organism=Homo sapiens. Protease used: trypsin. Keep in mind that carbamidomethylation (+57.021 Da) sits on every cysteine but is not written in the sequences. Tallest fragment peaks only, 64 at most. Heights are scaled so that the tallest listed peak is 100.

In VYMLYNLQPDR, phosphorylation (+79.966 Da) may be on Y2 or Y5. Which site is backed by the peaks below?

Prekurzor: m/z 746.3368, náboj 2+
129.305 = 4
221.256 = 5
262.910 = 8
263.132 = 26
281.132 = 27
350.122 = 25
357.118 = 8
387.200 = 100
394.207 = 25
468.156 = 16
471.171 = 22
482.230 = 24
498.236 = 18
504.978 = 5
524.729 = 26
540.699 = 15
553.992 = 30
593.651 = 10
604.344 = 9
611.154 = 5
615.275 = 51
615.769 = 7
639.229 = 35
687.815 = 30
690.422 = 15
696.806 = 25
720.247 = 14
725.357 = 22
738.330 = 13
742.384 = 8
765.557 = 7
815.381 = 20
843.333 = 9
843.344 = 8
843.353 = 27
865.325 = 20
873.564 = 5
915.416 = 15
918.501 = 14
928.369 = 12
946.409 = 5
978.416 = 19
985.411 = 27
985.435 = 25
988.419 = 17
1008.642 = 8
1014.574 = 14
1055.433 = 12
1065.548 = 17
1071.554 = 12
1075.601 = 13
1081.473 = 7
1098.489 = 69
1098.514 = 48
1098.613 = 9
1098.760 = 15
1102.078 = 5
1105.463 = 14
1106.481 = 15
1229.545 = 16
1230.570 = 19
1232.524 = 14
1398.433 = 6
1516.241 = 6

y9 2+ at 615.275, y7 at 985.411 and y8 at 1098.489 will fit Y5 but will not fit Y2. Y5 is the site: VYMLY(+79.97)NLQPDR.

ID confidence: 99%
Peak identities: y3 at 387.200; y6 at 742.384; y7 at 985.411; y8 at 1098.489; y9 at 1229.545; y9 2+ at 615.275; y10 2+ at 696.806; b8 at 1105.463; y4-NH3 at 498.236; y6-NH3 at 725.357; y8-NH3 at 1081.473